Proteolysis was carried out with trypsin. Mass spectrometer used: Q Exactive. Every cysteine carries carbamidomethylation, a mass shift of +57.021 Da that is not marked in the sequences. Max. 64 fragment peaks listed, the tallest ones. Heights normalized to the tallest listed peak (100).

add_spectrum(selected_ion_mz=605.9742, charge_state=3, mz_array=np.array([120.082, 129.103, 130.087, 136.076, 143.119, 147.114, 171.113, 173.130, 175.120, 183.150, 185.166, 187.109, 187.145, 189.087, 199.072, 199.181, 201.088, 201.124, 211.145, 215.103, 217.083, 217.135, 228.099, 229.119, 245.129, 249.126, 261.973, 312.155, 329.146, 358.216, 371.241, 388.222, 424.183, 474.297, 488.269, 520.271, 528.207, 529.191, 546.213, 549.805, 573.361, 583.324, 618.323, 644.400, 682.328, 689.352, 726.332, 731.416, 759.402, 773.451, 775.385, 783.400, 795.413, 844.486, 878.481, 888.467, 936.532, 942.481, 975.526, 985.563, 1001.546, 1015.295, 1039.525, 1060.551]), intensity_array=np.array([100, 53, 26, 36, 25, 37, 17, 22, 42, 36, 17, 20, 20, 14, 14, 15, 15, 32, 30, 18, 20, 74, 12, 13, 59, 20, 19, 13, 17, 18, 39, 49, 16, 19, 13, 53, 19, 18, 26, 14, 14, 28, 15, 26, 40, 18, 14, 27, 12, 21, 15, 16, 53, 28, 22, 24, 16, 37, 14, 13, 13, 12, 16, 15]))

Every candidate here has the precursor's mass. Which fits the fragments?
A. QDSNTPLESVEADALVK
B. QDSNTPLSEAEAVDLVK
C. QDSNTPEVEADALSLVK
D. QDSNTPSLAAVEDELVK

Answer: B
Matched ions (b and y): 4 for A, 8 for B, 2 for C and 2 for D.

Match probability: 99%
Peak annotations: 147.114 is y1, 474.297 is y4, 573.361 is y5, 644.400 is y6, 773.451 is y7, 844.486 is y8, 1060.551 is y10, 546.213 is b5, 129.103 is y1-H2O, 130.087 is y1-NH3, 528.207 is b5-H2O, 529.191 is b5-NH3